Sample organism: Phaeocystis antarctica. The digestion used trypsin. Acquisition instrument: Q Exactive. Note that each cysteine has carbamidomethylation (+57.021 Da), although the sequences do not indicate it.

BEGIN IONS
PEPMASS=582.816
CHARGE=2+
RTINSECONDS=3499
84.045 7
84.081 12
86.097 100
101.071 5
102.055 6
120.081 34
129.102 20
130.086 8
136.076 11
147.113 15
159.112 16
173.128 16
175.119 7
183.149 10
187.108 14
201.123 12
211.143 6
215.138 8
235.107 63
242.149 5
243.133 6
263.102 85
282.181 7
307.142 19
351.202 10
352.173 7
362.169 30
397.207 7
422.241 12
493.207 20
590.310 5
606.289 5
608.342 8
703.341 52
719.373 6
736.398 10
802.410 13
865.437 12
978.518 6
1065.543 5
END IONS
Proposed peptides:
- VSLEQSVAGFK [very high, 99%]
Modified residues: none
Formula: C52H85N13O17
Bonds covered: 8 of 10
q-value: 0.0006
Protein match: ATP synthase subunit beta (PANT1444_LOCUS20575, A0A7S0I4T9)
Species: Phaeocystis antarctica
Residues whose order the peaks leave open: S6-V7, G9-F10
Marked peaks:
m/z 84.045: imm E-H2O
m/z 84.081: imm K-NH3
m/z 86.097: imm L/I
m/z 101.071: imm Q
m/z 102.055: imm E
m/z 120.081: imm F
m/z 129.102: y1-H2O+
m/z 130.086: y1-NH3+
m/z 147.113: y1+
m/z 159.112: a2+
m/z 187.108: b2+
m/z 282.181: b3-H2O+
m/z 351.202: y3+
m/z 422.241: y4+
m/z 608.342: y6+
m/z 719.373: y7-NH3+
m/z 736.398: y7+
m/z 865.437: y8+
m/z 978.518: y9+
m/z 1065.543: y10+